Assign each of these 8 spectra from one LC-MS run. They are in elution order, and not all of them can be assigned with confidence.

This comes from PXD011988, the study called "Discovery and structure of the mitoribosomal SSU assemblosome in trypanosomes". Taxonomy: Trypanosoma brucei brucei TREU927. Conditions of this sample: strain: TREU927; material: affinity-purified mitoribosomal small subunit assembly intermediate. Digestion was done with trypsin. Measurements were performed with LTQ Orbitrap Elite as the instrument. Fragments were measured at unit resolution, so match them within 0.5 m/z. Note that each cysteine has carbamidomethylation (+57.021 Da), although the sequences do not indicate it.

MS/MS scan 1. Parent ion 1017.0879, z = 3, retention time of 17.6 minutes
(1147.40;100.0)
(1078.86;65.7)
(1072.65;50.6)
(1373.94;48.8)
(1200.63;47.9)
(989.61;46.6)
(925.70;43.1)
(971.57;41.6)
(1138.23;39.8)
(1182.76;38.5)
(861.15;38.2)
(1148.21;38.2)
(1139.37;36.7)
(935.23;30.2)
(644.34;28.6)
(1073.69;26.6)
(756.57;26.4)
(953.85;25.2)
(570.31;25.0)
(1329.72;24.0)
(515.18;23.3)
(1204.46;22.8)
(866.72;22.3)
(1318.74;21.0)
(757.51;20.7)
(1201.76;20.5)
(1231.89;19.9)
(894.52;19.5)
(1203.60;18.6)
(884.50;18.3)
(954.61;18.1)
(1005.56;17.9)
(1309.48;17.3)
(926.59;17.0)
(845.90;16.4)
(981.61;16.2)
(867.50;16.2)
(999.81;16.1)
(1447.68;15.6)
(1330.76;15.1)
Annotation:
y4 570.31
y6 +SV 756.57
y7 +Q 884.50
y8 +S 971.57
y9 +T 1072.65
y11 +GA 1200.63
y12 +E 1329.72
y16^2+ 866.72
y17^2+ +H 935.23
y18^2+ +E 999.81
y20^2+ +SA 1078.86
y22^2+ +IH 1203.60
y23^3+ +E 845.90
b4 515.18
b5 +E 644.34
b7 +IH 894.52
b8 +S 981.61
b11 +AEH 1318.74
b12 +E 1447.68
b15^2+ +TGD 861.15
b16^2+ +E 925.70
b18^2+ +GA 989.61
b24^2+ 1309.48
b25^2+ +E 1373.94
b23-18^2+ 1231.89
y21^2+ or b21^2+ 1147.40
y9 13C 1073.69
y11 13C 1201.76
y12 13C 1330.76
ID: CN(-nh3)QEEIHSAEHETGDEGATSQSVHEER (confidence 50%); alternatively CNQ(-nh3)EEIHSAEHETGDEGATSQSVHEER (confidence 25%)
The peaks do not settle the modification site.

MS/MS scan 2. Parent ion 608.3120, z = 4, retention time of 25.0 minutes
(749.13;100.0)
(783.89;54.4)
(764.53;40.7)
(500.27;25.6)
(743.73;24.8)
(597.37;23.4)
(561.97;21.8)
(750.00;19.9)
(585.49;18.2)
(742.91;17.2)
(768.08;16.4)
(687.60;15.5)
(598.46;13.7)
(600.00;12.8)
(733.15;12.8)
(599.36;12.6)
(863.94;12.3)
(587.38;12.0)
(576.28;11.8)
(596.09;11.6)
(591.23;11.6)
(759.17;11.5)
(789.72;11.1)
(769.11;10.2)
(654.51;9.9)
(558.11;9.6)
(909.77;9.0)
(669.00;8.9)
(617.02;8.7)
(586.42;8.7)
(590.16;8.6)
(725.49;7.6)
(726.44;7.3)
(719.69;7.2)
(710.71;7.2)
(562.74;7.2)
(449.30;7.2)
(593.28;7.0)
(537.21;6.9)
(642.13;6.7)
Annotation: none
ID: none found

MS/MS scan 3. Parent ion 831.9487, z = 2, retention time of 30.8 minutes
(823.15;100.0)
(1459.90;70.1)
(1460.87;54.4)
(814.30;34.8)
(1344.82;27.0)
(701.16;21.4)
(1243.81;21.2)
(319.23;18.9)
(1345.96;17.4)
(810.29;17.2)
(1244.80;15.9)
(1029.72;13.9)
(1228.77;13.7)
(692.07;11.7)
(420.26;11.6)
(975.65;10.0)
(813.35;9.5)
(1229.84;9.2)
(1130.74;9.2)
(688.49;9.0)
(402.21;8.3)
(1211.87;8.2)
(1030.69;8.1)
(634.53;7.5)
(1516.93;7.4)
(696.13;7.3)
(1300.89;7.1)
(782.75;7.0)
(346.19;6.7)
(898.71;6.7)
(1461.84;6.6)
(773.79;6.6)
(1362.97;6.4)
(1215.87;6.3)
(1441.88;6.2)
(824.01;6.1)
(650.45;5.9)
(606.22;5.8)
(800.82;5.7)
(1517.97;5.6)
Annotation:
y3 +N(deam)GK 319.23
y4 +T 420.26
y6 +TL 634.53
y9 +PLM 975.65
y11 +PR 1228.77
y12^2+ +A 650.45
y13^2+ +T 701.16
y14^2+ +Y 782.75
b6 688.49
b8 +PL 898.71
b9 +M 1029.72
b10 +T 1130.74
b11 +L 1243.81
b12 +T 1344.82
b13 +N(deam) 1459.90
b14 +G 1516.93
y13-18^2+ 692.07
b3-18 346.19
b13-18 1441.88
a11 1215.87
prec-18^2+ 823.15
b9 13C 1030.69
y11 13C 1229.84
b11 13C 1244.80
b12 13C 1345.96
b13 13C 1460.87
b14 13C 1517.97
ID: VYTAPRPLMTLTN(deam)GK (confidence 99%)

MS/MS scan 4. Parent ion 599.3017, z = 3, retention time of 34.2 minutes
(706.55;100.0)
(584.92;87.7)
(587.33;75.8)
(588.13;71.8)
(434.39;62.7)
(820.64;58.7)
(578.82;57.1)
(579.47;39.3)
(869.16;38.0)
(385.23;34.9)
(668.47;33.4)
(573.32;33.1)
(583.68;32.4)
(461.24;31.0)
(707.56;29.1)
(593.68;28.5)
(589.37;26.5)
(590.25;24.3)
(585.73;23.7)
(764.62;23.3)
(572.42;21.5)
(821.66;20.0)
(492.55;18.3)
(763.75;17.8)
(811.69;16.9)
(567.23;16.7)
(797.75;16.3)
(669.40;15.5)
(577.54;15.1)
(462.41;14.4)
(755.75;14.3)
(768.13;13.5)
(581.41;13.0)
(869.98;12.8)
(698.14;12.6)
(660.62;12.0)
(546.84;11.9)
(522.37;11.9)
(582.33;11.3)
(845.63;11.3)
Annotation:
y4 461.24
y8 845.63
y13^2+ 706.55
y14^2+ +D 763.75
y15^2+ +L 820.64
b3 +RLD 385.23
b12^2+ 668.47
b14^2+ +AQ 768.13
b15^2+ or y15-18^2+ 811.69
prec-18^3+ 593.68
ID: RLDSNTLEGVVEAQSR with a sodium ion in place of a proton (+21.982 Da) (unlocalised) (confidence 90%)

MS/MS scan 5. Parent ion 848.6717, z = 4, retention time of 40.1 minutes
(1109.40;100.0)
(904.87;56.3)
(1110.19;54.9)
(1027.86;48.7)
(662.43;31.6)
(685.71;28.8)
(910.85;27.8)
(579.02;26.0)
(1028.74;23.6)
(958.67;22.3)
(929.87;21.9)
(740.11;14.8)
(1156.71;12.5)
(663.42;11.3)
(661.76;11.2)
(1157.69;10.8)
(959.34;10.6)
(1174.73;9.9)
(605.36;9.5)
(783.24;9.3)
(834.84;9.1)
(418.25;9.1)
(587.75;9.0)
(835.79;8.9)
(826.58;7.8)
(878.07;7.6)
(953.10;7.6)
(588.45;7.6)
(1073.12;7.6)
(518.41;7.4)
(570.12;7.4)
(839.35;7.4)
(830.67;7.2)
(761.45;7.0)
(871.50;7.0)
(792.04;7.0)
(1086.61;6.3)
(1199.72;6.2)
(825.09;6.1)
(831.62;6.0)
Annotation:
y4 518.41
y5 +S 605.36
y6 +G 662.43
y7 +V 761.45
y12 1174.73
b17^3+ 661.76
b18^2+ +A 1027.86
b18^3+ 685.71
b19^2+ +Y 1109.40
b19^3+ 740.11
b25^3+ 910.85
b26^3+ +G 929.87
b30^3+ 1073.12
y12-18 1156.71
b27^3+ or y10-18 958.67
y6 13C 663.42
ID: LQMSRPTVFAESHQQNQAYPTGGTVGSPFVR at M+1 (confidence 55%); alternatively LQMSRPTVFAESHQQN(deam)QAYPTGGTVGSPFVR (confidence 10%); alternatively LQ(deam)MSRPTVFAESHQQNQAYPTGGTVGSPFVR (confidence 10%); alternatively LQMSRPTVFAESHQ(deam)QNQAYPTGGTVGSPFVR (confidence 5%)

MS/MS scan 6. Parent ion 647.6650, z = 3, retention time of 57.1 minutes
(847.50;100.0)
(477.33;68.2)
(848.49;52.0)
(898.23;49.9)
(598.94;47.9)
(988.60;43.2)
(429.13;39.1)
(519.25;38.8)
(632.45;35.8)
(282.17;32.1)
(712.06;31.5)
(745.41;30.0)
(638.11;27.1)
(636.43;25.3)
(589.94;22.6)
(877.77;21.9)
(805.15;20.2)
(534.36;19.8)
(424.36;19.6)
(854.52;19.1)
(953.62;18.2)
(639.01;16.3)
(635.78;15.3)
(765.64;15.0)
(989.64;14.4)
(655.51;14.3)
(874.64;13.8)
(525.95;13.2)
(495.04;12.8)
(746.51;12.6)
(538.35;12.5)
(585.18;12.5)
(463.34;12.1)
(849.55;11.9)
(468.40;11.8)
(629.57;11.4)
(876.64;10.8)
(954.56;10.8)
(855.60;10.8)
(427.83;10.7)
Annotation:
y4 519.25
y5 +I 632.45
y6 +L 745.41
y7 +E 874.64
y8 +N 988.60
y8^2+ 495.04
b9 854.52
b9^2+ 427.83
b10 +V 953.62
b10^2+ 477.33
b11^2+ +N 534.36
b12^2+ +E 598.94
b13^2+ +L 655.51
b14^2+ +I 712.06
b16^2+ +DA 805.15
b17^2+ +W 898.23
b10-18^2+ 468.40
b12-18^2+ 589.94
y6 13C 746.51
b9 13C 855.60
b10 13C 954.56
y8 13C 989.64
ID: RGPSGLGNN(deam)VNELIDAWK (confidence 40%); alternatively RGPSGLGN(deam)NVNELIDAWK (confidence 40%)
The peaks do not settle the modification site.

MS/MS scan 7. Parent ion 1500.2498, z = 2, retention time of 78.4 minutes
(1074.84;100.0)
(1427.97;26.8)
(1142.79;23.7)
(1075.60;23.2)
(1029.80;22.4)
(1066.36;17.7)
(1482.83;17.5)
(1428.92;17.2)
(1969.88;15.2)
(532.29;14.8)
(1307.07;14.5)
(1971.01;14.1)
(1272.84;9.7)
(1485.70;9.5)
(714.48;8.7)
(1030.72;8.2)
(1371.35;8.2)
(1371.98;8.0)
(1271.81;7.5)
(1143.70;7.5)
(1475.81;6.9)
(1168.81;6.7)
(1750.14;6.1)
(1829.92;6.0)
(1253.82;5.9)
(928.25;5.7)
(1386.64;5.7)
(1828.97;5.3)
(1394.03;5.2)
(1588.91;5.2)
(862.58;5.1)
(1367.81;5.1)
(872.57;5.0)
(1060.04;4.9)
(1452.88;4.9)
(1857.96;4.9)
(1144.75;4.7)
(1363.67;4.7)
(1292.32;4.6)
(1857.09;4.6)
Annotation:
y4 532.29
y9 1029.80
y10 +L 1142.79
y11 +E 1271.81
y12 +R 1427.97
y15^2+ +NSD 872.57
y18^2+ +YLQ 1074.84
y22^2+ 1307.07
y23^2+ +E 1371.35
b16 1857.09
b17 +L 1969.88
y11-18 1253.82
a16 1828.97
y9 13C 1030.72
y10 13C 1143.70
y12 13C 1428.92
b16 13C 1857.96
b17 13C 1971.01
ID: VSAESYVDYLQNSDRELPALSEIFPR at M+1 (confidence 85%)

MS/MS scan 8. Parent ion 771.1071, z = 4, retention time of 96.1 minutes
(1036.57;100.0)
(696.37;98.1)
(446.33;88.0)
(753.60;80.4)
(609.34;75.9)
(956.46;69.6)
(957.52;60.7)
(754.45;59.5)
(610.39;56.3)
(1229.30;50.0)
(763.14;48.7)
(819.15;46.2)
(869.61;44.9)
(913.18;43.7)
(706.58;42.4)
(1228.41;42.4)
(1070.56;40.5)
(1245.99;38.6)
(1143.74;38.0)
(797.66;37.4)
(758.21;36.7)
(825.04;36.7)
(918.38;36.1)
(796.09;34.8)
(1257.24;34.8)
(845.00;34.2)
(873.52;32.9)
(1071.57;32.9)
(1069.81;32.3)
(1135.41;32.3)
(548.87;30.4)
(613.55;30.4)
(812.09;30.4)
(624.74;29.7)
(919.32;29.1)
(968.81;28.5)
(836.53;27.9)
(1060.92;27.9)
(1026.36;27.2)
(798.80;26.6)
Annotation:
y4 446.33
y5 +Y 609.34
y25^3+ 956.46
b17^2+ 968.81
b18^2+ +D 1026.36
b19^2+ +S 1069.81
y6 or b6 696.37
b19-18^2+ or b19-17^2+ 1060.92
ID: SQLYM(ox)GPDLADLEDHLVDSFTSYLSAR + a sodium ion in place of a proton (+21.982 Da) (site open) (confidence 40%)